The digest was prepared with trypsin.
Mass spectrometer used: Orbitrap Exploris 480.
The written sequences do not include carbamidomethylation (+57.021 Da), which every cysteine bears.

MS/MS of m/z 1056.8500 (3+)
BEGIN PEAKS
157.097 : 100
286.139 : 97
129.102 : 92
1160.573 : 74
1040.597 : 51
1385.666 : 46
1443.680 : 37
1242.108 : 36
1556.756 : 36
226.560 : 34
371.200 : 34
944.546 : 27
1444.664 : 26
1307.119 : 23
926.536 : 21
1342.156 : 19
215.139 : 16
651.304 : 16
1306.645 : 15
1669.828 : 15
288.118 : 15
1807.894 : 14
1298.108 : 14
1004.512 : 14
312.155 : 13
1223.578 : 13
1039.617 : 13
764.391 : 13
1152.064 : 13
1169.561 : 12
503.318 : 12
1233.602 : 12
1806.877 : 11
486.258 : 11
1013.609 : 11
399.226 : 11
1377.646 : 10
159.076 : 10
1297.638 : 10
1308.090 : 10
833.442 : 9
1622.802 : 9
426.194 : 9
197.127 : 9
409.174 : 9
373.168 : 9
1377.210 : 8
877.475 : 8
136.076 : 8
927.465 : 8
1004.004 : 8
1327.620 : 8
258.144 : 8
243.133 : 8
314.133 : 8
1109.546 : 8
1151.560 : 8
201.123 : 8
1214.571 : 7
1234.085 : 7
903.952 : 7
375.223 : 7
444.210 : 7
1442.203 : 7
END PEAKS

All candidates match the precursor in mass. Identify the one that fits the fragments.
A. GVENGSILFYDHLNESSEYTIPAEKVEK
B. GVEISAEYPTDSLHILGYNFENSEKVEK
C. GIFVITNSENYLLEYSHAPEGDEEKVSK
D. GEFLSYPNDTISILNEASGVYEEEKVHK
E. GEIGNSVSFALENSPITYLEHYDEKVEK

GVEISAEYPTDSLHILGYNFENSEKVEK, option B.

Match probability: 99%
Matched peaks: 129.102 [a2+], 136.076 [imm Y], 157.097 [b2+], 159.076 [internal SA], 201.123 [internal IS], 215.139 [internal EI-CO], 243.133 [internal EI], 258.144 [a3+], 286.139 [b3+], 288.118 [internal SAE], 314.133 [internal PTD], 375.223 [y3+], 399.226 [b4+], 486.258 [b5+], 503.318 [y4+], 651.304 [internal PTDSLH], 833.442 [y7+], 903.952 [y15++], 1004.004 [y17++], 1004.512 [y17++ isotope], 1109.546 [y9+], 1151.560 [y20-H2O++], 1152.064 [y20-NH3++], 1160.573 [y20++], 1223.578 [y10+], 1233.602 [y21-NH3++], 1242.108 [y21++], 1297.638 [y22-H2O++], 1298.108 [y22-NH3++], 1306.645 [y22++], 1342.156 [y23++], 1385.666 [y24++], 1442.203 [y25++], 1443.680 [y12+], 1556.756 [y13+], 1669.828 [y14+], 1806.877 [y15+], 1807.894 [y15+ isotope]